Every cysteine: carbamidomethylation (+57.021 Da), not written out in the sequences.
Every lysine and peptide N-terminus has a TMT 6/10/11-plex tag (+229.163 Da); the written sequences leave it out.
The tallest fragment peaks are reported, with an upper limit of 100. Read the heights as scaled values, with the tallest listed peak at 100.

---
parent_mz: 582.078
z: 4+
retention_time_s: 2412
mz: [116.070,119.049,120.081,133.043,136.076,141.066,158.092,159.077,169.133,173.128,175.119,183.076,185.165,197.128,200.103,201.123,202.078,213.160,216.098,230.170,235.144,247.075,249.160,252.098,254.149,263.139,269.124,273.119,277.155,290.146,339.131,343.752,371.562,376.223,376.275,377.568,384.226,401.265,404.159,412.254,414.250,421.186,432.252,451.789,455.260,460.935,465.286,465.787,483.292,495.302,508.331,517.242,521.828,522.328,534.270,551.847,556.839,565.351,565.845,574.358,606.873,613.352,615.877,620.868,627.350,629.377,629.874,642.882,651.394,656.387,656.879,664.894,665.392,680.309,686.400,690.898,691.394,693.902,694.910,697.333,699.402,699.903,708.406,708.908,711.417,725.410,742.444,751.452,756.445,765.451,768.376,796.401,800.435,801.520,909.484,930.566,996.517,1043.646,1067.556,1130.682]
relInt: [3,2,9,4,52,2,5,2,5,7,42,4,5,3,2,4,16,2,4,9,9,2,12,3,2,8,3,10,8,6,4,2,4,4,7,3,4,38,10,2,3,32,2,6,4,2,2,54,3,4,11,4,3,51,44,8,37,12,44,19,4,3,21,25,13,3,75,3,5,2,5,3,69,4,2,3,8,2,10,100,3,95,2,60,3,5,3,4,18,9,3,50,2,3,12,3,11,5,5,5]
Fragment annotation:
175.119: y1 +R
290.146: y2 +D
421.186: y3 +M
534.270: y4 +L
697.333: y5 +Y
796.401: y6 +V
909.484: y7 +L
996.517: y8 +S
1067.556: y9 +A
343.752: b2(2+) +KV
801.520: b3 +D
401.265: b3(2+)
930.566: b4 +E
465.787: b4(2+)
1043.646: b5 +L
522.328: b5(2+)
1130.682: b6 +S
565.845: b6(2+)
629.874: b7(2+) +Q
665.392: b8(2+) +A
708.908: b9(2+) +S
765.451: b10(2+) +L
158.092: y1-NH3
273.119: y2-NH3
404.159: y3-NH3
517.242: y4-NH3
680.309: y5-NH3
556.839: b6-H2O(2+)
620.868: b7-H2O(2+)
656.387: b8-H2O(2+)
656.879: b8-NH3(2+)
699.903: b9-H2O(2+)
756.445: b10-H2O(2+)
141.066: internal AS-H2O
159.077: internal AS
173.128: internal LS-CO
185.165: internal LV-CO
200.103: internal QA
201.123: internal LS
213.160: internal LV
216.098: internal SQ
235.144: internal VY-CO
247.075: internal MD
249.160: internal YL-CO
263.139: internal VY
277.155: internal YL
376.223: internal LVY
136.076: immonium Y
230.170: tag ion
Call: KVDELSQASLVYLMDR 99%
Modifications: only the fixed ones
Elemental formula: C97[13C]8H175N23[15N]2O31S
Theoretical neutral mass: 2324.2816 Da
Bonds covered: 14 of 15
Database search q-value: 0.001
Measured neutral mass: 2324.283 Da
Stretches of unproven order: K1-V2

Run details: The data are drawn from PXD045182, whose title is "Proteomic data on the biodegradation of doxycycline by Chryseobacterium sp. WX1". The sample was taken from Chryseobacterium sp. P567. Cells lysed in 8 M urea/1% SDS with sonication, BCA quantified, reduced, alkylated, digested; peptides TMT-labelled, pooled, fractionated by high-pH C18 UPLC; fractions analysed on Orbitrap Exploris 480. Recorded for this sample: strain: WX1; material: cells; time: 24 h; medium: doxycycline degradation medium. Enzyme: trypsin. Spectra from Orbitrap Exploris 480, fragmentation method HCD.